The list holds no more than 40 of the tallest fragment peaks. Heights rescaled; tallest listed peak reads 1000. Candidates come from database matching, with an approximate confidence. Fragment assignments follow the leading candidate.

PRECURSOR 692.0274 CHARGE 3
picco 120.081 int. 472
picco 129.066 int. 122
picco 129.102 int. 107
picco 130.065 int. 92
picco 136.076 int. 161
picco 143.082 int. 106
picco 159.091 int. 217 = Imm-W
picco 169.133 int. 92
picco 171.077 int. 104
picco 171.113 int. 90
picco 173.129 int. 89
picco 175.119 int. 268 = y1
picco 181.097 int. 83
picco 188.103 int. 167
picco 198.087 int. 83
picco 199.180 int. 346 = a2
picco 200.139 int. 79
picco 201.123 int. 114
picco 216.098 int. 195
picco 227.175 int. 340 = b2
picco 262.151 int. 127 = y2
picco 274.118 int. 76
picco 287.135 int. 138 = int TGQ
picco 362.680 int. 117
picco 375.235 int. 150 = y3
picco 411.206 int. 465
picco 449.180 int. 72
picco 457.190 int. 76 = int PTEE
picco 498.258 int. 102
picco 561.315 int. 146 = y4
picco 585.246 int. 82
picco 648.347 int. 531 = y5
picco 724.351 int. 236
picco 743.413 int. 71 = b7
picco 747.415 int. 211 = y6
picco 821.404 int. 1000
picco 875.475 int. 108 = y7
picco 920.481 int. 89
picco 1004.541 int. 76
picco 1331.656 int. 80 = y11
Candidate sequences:
1. LLVTGQMPTEEQVSWLSR - 0.99
Mods: none
Calculated mass: 2073.0565 Da
Mass error: +1.9 ppm
Intensity explained: 39%
Protein's organism: Mus musculus
Precursor neutral mass: 2073.060 Da
Specificity: one end was not made by the enzyme

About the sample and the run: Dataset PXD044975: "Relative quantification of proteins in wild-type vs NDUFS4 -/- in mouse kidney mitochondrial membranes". Source organism: Mus musculus. Experimental condition: material: kidney mitochondrial membranes; genotype: wild type; health: healthy; time: age 4-5 weeks. enzyme=trypsin. The measurements used Q Exactive HF as the mass spectrometer and HCD for fragmentation.